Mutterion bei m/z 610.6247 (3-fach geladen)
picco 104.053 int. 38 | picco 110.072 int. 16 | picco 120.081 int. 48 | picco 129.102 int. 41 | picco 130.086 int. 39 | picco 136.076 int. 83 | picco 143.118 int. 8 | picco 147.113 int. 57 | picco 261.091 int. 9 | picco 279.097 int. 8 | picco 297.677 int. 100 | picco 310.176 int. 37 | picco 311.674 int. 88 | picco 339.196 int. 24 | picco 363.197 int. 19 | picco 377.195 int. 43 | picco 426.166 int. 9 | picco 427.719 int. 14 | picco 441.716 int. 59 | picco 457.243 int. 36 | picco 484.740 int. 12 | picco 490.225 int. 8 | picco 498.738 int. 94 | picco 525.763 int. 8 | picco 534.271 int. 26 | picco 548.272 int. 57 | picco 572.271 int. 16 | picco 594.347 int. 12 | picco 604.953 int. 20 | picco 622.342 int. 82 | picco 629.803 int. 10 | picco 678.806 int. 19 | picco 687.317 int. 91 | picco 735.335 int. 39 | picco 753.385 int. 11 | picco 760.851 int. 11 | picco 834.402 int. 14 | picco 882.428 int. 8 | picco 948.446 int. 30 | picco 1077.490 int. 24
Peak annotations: 104.05 [immonium M] | 110.07 [immonium H] | 120.08 [immonium F] | 129.10 [y1-H2O] | 130.09 [y1-NH3] | 136.08 [immonium Y] | 143.12 [a2] | 147.11 [y1] | 261.09 [internal ME] | 279.10 [internal YD] | 310.18 [y2] | 311.67 [b6 2+] | 377.20 [b7 2+] | 426.17 [internal YDF] | 441.72 [b8 2+] | 457.24 [y3] | 490.23 [b9-NH3 2+] | 498.74 [b9 2+] | 548.27 [b10 2+] | 572.27 [y4] | 594.35 [a6] | 604.95 [p-NH3 3+] | 622.34 [b6] | 629.80 [b11 2+] | 678.81 [b12-NH3 2+] | 687.32 [b12 2+] | 735.34 [y5] | 753.39 [b7] | 760.85 [b13 2+] | 834.40 [y6] | 882.43 [b8] | 948.45 [y7] | 1077.49 [y8]
Possible identities:
#1 GLRGTHMENVYDFYK: 0.99
Mods: none
Formula: C82H120N22O24S
Mass error: -2.4 ppm
Protein: Hydroxymethylglutaryl-CoA synthase, mitochondrial (HMGCS2, P54868)
Measured neutral mass: 1828.852 Da

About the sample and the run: Origin (species): Homo sapiens. Sample details: method: Q Exactive, LC-MS/MS. enzyme=trypsin. The method of fragmentation was HCD.